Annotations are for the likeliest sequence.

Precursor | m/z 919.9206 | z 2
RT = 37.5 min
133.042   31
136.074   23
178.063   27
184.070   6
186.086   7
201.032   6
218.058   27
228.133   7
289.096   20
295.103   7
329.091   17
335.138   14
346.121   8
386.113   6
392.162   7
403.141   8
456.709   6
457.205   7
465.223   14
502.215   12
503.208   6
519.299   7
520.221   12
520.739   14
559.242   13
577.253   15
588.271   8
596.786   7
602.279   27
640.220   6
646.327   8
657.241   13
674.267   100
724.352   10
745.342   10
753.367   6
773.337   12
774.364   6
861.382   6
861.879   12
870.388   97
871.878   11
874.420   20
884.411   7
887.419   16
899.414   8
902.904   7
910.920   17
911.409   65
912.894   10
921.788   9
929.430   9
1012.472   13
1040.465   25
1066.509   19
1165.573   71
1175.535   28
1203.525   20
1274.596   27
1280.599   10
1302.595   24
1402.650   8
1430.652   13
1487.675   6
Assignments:
y3: 335.138
y4: 392.162
y5: 520.221
y9: 1066.509
y10: 1165.573
y11: 1280.599
b2: 289.096
b3: 403.141
b4: 559.242
b5: 674.267
b6: 773.337
b7: 929.430
b7²⁺: 465.223
b11²⁺: 724.352
b14²⁺: 861.382
b3-NH3: 386.113
b5-NH3: 657.241
b7-NH3²⁺: 456.709
b8-NH3: 1040.465
b8-NH3²⁺: 520.739
b9-NH3: 1203.525
b9-NH3²⁺: 602.279
b10-NH3: 1302.595
b11-NH3: 1430.652
b12-NH3: 1487.675
a1: 133.042
a6: 745.342
prec-H2O²⁺: 910.920
prec-NH3²⁺: 911.409
internal-QG: 186.086
internal-GC[+57.0215]: 218.058
internal-VQ: 228.133
Imm-Y: 136.074
Match: C[+57.0215]QNRDVRQYVQGC[+57.0215]GV, probability 99%
Chemical formula: C73H119N27O25S2 | Intensity explained: 61% | Backbone bonds with an ion: 10 of 14 | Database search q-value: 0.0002 | From protein: Lysozyme C (LYZ, P61626) | Residues: 134-148 | Taxon: Homo sapiens | Precursor neutral mass: 1837.827 Da

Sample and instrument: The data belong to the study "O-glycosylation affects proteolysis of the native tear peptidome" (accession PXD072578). The sample material stems from Homo sapiens. Endogenous (native) tear fluid peptides were profiled to characterise circulating O-glycopeptides and how O-glycan proximity affects proteolytic cleavage. Tear fluid from two individual donors and one pooled sample was analysed label-free without enzymatic digestion. Which protease was used? None; the peptides were measured undigested. The instrument in this experiment was Orbitrap Eclipse; ions were fragmented by HCD.